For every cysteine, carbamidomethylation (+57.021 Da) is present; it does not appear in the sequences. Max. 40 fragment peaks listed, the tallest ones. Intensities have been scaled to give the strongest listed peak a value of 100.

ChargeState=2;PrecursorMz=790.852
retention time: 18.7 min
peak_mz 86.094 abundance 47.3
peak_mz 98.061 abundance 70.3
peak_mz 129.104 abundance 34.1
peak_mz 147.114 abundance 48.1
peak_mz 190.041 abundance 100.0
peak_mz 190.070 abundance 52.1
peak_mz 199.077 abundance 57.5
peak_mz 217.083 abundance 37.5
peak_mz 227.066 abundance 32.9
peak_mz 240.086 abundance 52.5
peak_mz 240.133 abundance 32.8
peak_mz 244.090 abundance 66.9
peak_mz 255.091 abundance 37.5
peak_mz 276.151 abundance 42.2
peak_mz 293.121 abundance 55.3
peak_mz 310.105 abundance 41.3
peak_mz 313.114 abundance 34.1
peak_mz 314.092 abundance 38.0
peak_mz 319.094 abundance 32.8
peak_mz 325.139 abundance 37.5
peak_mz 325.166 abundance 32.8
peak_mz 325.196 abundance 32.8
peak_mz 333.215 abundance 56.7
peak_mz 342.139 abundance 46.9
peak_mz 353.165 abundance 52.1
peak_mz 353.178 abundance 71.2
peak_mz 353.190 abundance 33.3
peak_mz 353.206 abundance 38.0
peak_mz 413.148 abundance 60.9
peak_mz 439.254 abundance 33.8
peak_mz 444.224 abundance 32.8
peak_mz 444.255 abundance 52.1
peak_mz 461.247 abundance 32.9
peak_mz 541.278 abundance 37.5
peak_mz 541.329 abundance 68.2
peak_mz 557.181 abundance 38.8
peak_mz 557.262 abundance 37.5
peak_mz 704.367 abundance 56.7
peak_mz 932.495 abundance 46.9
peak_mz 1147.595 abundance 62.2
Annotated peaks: y1 at 147.114, y3 at 333.215, y6 at 704.367, y8 at 932.495, y10 at 1147.595, b2 at 319.094, y1-H2O at 129.104, y4-NH3 at 444.255, immonium L/I at 86.094
Peptide: (+42.01)-M(+15.99)EDSQDLNEQSVK, 99%
Molecular formula: C62H101N17O29S; Matched intensity: 23%; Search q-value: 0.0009; Observed mass: 1579.689 Da; Order not fixed by the main ion series: M1-E2, S4-Q5, D6-L7, N8-Q10, S11-V12

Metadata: Development of CHAMP, a method enriching protein N-terminal peptides by TrypN digestion followed by strong cation exchange chromatography without chemical derivatization. These runs are gradient SCX fractions of TrypN-digested HEK293T cell lysate peptides, each analysed by nanoLC-MS/MS to map where N-terminal and internal peptides elute. The sample: run type: fraction series; organism: Homo sapiens; strain: HEK293T; material: cells; extract: TrypN digest, SCX salt gradient fractionation; fraction: SCX fraction 4. Digestion: trypsin. The instrument was Orbitrap Fusion Lumos.